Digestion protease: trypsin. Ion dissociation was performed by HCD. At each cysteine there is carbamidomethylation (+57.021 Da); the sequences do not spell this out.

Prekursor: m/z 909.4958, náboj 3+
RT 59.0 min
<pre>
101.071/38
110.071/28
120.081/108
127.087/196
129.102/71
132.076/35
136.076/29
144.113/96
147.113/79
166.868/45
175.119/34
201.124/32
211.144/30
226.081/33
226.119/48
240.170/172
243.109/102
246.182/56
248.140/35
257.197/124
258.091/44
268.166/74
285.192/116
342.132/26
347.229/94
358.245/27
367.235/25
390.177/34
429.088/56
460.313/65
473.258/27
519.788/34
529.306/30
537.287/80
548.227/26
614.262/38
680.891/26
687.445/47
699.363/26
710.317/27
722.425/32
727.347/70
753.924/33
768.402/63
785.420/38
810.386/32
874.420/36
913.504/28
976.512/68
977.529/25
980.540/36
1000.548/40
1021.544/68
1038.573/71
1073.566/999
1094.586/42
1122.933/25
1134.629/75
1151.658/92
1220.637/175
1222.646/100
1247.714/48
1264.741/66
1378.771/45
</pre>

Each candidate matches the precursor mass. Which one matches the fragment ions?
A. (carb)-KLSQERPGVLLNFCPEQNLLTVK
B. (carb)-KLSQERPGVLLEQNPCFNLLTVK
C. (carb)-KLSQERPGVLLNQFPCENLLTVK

C, namely (carb)-KLSQERPGVLLNQFPCENLLTVK.

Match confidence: 99%
Fragment assignments: 101.071 (immonium Q) | 120.081 (immonium F) | 129.102 (y1-H2O) | 144.113 (a1) | 147.113 (y1) | 201.124 (int(LS)) | 243.109 (int(NQ)) | 246.182 (y2) | 257.197 (a2) | 258.091 (int(PC)) | 268.166 (b2-NH3) | 285.192 (b2) | 347.229 (y3) | 367.235 (int(PGVL)) | 390.177 (int(NQF)) | 460.313 (y4) | 519.788 (b9 2+) | 537.287 (y9 2+) | 614.262 (int(PCENL)) | 680.891 (b12-H2O 2+) | 687.445 (y6) | 727.347 (int(PCENLL)) | 753.924 (b13 2+) | 768.402 (b6-NH3) | 785.420 (b6) | 976.512 (y8) | 1021.544 (b9-NH3) | 1038.573 (b9) | 1073.566 (y9) | 1134.629 (b10-NH3) | 1151.658 (b10) | 1220.637 (y10) | 1247.714 (b11-NH3) | 1264.741 (b11) | 1378.771 (b12)